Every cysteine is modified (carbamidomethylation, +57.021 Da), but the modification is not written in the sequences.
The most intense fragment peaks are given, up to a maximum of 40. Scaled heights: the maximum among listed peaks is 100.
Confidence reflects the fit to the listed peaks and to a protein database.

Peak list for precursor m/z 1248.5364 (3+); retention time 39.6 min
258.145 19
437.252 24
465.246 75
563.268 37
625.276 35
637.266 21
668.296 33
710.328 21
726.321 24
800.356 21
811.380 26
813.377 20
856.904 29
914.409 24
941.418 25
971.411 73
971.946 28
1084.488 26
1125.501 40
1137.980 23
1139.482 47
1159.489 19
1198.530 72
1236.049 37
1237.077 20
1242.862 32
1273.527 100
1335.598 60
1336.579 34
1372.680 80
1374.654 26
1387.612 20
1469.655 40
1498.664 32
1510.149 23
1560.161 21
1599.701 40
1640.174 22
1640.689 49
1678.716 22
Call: DVLHCTNTW(diox)NPVCATDDITYHNICTFCQQK 90%
Error: -0.9 ppm
Intensity explained: 78%
Backbone bonds with an ion: 19 of 29
Protein match: Kazal-like domain-containing protein (LOC106781590, A0A3Q2I1A3)
Organism: Equus caballus
Annotated peaks: {"1273.527": "b10", "465.246": "b4", "971.411": "y7", "1198.530": "y9", "1335.598": "y10", "1640.689": "y26²⁺+i", "1139.482": "y27³⁺", "1469.655": "b12", "1599.701": "y12", "563.268": "y4", "1236.049": "y20²⁺", "625.276": "b5", "668.296": "y10²⁺", "1498.664": "y11", "1242.862": "precursor-NH3³⁺", "856.904": "y13²⁺", "811.380": "y6", "1084.488": "y8", "941.418": "b8", "726.321": "b6", "914.409": "y14²⁺", "437.252": "a4", "1137.980": "y18²⁺", "1640.174": "y26²⁺", "1560.161": "y25²⁺", "637.266": "b10²⁺", "710.328": "y5", "800.356": "y12²⁺", "258.145": "y2-NH3", "1159.489": "b9"}

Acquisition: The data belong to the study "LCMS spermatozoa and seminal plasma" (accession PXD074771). The biological source of the sample is Equus caballus. Sample conditions: material: spermatozoa (semen pellet). Proteins were proteolysed with trypsin. The instrument was Q Exactive HF, and the fragmentation method was HCD.